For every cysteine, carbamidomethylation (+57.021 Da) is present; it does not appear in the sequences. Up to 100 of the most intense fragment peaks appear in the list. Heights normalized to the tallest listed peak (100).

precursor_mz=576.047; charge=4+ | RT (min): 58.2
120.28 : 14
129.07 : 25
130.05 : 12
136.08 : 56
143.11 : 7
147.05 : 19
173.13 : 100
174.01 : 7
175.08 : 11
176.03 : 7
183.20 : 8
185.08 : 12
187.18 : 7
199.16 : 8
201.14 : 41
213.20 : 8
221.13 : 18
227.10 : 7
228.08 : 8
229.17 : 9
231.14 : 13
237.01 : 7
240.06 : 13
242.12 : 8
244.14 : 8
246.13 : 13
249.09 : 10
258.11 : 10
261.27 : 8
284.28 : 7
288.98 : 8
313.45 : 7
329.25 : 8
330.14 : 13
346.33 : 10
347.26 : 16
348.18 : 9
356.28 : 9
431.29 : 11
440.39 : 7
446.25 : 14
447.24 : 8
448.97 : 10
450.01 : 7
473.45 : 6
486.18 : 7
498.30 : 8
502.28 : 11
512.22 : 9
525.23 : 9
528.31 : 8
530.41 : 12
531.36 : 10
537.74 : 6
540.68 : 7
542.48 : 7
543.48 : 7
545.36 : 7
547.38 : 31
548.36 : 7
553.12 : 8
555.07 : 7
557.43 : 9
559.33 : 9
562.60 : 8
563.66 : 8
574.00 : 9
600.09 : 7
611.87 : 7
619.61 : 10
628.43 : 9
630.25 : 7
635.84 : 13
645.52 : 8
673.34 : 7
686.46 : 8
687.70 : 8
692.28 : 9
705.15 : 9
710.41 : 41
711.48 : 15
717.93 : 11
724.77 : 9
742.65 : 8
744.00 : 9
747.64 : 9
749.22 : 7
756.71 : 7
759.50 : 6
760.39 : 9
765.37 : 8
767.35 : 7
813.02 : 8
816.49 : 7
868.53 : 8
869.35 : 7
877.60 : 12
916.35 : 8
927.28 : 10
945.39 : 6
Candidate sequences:
1. SIFTVEGAEKEDEGVYTVTVK: 99%
Monoisotopic mass: 2300.1424 Da | Explained intensity: 38% | Bond coverage: 11 of 20 | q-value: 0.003 | Protein match: Myosin-binding protein C, cardiac-type (MYBPC3, Q14896) | Protein's organism: Homo sapiens | Precursor neutral mass: 2300.159 Da | Order not shown by the fragments: S1-I2, F3-T4, G7-D12, E13-V15
Peak identities:
129.07	y1-H2O
136.08	immonium Y
147.05	y1
173.13	a2
201.14	b2
229.17	y2-NH3
246.13	y2
329.25	y3-H2O
330.14	b3-H2O or y3-NH3
347.26	y3
446.25	y4
498.30	y9++
547.38	y5
710.41	y6
711.48	y6 iso1
813.02	y15++
877.60	y16++
927.28	y17++

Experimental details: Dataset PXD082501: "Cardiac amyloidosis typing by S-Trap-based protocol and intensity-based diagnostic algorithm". The sample analysed here came from Homo sapiens. The sample: material: endomyocardial biopsy, amyloid-rich microdissected area; clinical group: cardiac amyloidosis; extract: S-Trap tryptic digest. Proteins were digested with trypsin. Instrument = Orbitrap Fusion; fragmentation = HCD. Fragment masses are of low resolution, good to about 0.5 m/z.